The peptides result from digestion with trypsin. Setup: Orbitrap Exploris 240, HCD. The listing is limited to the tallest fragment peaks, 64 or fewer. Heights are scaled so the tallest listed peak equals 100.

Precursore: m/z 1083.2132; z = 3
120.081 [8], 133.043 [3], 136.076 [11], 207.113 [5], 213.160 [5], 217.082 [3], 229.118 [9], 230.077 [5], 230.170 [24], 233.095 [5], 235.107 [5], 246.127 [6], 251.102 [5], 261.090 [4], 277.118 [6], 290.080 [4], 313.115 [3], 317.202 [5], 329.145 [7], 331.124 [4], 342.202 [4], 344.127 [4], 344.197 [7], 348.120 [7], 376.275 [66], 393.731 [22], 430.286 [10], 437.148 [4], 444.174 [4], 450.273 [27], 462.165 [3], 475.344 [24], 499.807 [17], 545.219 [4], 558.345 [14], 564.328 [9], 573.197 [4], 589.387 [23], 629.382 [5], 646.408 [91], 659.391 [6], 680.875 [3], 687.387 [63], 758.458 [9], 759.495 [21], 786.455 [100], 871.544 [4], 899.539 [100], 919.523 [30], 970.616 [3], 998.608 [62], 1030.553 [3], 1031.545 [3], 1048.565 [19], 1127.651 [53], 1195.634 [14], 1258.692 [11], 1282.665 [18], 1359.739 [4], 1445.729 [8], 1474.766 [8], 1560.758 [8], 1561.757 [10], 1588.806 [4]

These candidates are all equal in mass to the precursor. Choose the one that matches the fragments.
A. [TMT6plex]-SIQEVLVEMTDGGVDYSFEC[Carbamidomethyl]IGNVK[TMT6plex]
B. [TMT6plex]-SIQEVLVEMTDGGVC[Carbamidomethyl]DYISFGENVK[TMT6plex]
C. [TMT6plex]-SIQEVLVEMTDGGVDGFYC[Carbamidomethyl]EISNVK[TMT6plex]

Option A, [TMT6plex]-SIQEVLVEMTDGGVDYSFEC[Carbamidomethyl]IGNVK[TMT6plex].

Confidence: very strong, 99%
Matched peaks: imm F 120.08; imm C(cam) 133.04; imm Y 136.08; internal SF-CO 207.11; internal VL 213.16; internal TD 217.08; internal EV 229.12; internal DGG 230.08; tag ion 230.17; internal MT 233.10; internal SF 235.11; internal YS 251.10; internal EM 261.09; internal FE 277.12; internal EC[Carbamidomethyl] 290.08; b1 317.20; internal DGGV 329.15; internal TDGG 331.12; internal EVL 342.20; internal MTD 348.12; y1 376.28; b2 430.29; internal FEC[Carbamidomethyl] 437.15; y2 475.34; b3 558.35; y3 589.39; y4-NH3 629.38; y4 646.41; a4 659.39; b4 687.39; a5 758.46; y5 759.50; b5 786.46; a6 871.54; b6 899.54; y6 919.52; a7 970.62; b7 998.61; y7-H2O 1030.55; y7-NH3 1031.55; y7 1048.57; b8 1127.65; y8 1195.63; b9 1258.69; y9 1282.67; b10 1359.74; y10 1445.73; b11 1474.77; y11 1560.76; y11 M+1 1561.76; b13 1588.81